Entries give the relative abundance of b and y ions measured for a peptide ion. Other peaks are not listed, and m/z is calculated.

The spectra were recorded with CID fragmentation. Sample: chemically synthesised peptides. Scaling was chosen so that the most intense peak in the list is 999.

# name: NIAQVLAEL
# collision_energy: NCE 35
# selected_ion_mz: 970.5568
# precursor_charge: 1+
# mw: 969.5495
299.171 | 20 [b3]; 427.230 | 20 [b4]; 526.298 | 140 [b5]; 544.334 | 20 [y5];
639.382 | 200 [b6]; 672.393 | 30 [y6]; 710.420 | 350 [b7]; 743.430 | 40 [y7];
839.462 | 999 [b8]
$$$$

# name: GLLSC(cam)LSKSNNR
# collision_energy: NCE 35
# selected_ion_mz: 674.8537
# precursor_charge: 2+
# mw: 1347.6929
284.197 | 139 [b3]; 289.162 | 209 [y2]; 353.186 | 46 [y6^2+]; 371.229 | 186 [b4];
403.205 | 186 [y3]; 409.728 | 70 [y7^2+]; 430.239 | 46 [b8^2+]; 473.755 | 93 [b9^2+];
489.743 | 46 [y8^2+]; 490.237 | 929 [y4]; 530.776 | 93 [b10^2+]; 531.260 | 139 [b5];
533.259 | 581 [y9^2+]; 587.798 | 116 [b11^2+]; 589.801 | 999 [y10^2+]; 618.332 | 581 [y5];
644.344 | 349 [b6]; 646.343 | 720 [y11^2+]; 705.364 | 859 [y6]; 731.376 | 70 [b7];
818.448 | 534 [y7]; 859.471 | 70 [b8]; 946.503 | 163 [b9]; 978.479 | 395 [y8];
1060.546 | 70 [b10]; 1065.511 | 441 [y9]; 1174.589 | 139 [b11]; 1178.595 | 232 [y10]
$$$$

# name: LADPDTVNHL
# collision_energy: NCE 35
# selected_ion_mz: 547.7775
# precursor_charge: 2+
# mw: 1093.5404
185.128 | 180 [b2]; 269.161 | 30 [y2]; 300.155 | 470 [b3]; 383.204 | 80 [y3];
397.208 | 20 [b4]; 398.203 | 170 [y7^2+]; 455.717 | 999 [y8^2+]; 482.272 | 400 [y4];
491.235 | 210 [y9^2+]; 512.235 | 50 [b5]; 583.320 | 70 [y5]; 613.283 | 30 [b6];
698.347 | 40 [y6]; 712.351 | 40 [b7]; 795.400 | 889 [y7]; 910.427 | 629 [y8];
963.453 | 30 [b9]; 981.464 | 60 [y9]
$$$$